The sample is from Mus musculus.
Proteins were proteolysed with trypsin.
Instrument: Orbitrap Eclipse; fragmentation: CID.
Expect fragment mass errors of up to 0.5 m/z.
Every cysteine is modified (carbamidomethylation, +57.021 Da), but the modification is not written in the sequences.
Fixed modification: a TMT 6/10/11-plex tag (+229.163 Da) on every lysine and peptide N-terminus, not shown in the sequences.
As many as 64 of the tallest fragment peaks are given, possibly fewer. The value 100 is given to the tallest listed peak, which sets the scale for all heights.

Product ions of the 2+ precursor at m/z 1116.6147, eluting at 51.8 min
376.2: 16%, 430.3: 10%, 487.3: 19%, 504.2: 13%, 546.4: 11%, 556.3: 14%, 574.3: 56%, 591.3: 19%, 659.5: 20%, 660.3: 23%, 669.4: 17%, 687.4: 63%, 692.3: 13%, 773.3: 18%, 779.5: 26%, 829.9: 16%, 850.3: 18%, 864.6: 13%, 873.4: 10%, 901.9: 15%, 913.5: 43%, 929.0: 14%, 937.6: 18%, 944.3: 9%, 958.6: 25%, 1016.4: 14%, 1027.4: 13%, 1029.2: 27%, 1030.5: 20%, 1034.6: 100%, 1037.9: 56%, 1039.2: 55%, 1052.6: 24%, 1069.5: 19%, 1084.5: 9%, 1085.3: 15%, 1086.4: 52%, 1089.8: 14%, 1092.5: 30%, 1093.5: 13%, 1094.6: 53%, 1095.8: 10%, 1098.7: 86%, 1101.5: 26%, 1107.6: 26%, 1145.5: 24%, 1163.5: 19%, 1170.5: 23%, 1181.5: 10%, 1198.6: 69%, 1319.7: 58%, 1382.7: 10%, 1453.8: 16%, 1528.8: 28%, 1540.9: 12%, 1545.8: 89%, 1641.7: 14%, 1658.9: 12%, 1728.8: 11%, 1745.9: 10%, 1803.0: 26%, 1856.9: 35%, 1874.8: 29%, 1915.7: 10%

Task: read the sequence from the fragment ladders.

The precursor at m/z 1116.6147, charge 2+, has a neutral mass of 2231.215 Da.

Take water plus a proton (19.018) as the start and read the y series from the C-terminus:
y1 376.2: +357.2 = K(+229.16)
y2 504.2: +128.0 = Q
y3 591.3: +87.1 = S
y4 692.3: +101.0 = T
y5 779.5: +87.2 = S
y6 850.3: +70.8 = A
y7 937.6: +87.3 = S
y8 1034.6: +97.0 = P
y9 1163.5: +128.9 = E
y10 1319.7: +156.2 = R
y12 1545.8: +226.1 = perhaps E + P, or L/I + L/I (order unknown)
y13 1658.9: +113.1 = L/I
y14 1745.9: +87.0 = S
y15 1803.0: +57.1 = G
Remainder from the last y ion to MH+: 429.2 = perhaps A + E, or L/I + S, or T + V, after taking off the terminal +229.16 (order unknown)

From the N-terminus, the b series, with one proton (1.007) as its origin:
b2 430.3: +429.3 = perhaps A + E, or L/I + S, or T + V, after taking off the terminal +229.16 (order unknown)
b3 487.3: +57.0 = G
b4 574.3: +87.0 = S
b5 687.4: +113.1 = L/I
b7 913.5: +226.1 = perhaps E + P, or L/I + L/I (order unknown)
b8 1069.5: +156.0 = R
b9 1198.6: +129.1 = E
b11 1382.7: +184.1 = perhaps A + L/I, or P + S (order unknown)
b12 1453.8: +71.1 = A
b13 1540.9: +87.1 = S
b? 1856.9: +316.0 = perhaps C(+57.02) + R (order unknown)
The last b ion falls 357.3 short of MH+ minus water, which corresponds to K(+229.16)

These steps get as far as {429.3}GSL{226.1}REPSASTSQK, leaving the gaps open. L = Leu or Ile.

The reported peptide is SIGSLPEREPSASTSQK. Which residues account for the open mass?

The gap of 429.3 is [TMT6plex]-SI, calculated 429.279.
The gap of 226.1 is PE, calculated 226.095.
The whole peptide comes to 2231.216 Da, against 2231.215 measured.

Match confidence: 0.99
Peak labels: 1034.6 (y8) | 1545.8 (y12) | 1198.6 (b9) | 687.4 (b5) | 1319.7 (y10) | 574.3 (b4) | 913.5 (b7) | 1856.9 (b16) | 1528.8 (y12-NH3) | 1803.0 (y15) | 779.5 (y5) | 1107.6 (prec-H2O++) | 958.6 (y16++) | 1145.5 (y9-H2O) | 1052.6 (b8-NH3) | 660.3 (y10++) | 659.5 (a5) | 1069.5 (b8) | 487.3 (b3) | 1163.5 (y9) | 591.3 (y3) | 937.6 (y7) | 773.3 (y12++) | 850.3 (y6) | 669.4 (b5-H2O) | 376.2 (y1) | 1453.8 (b12) | 829.9 (y13++) | 901.9 (y15++) | 929.0 (b16++) | 556.3 (b4-H2O) | 504.2 (y2) | 692.3 (y4) | 1540.9 (b13) | 1658.9 (y13) | 546.4 (a4) | 430.3 (b2) | 1382.7 (b11) | 1745.9 (y14) | 1181.5 (b9-NH3) | 873.4 (y14++)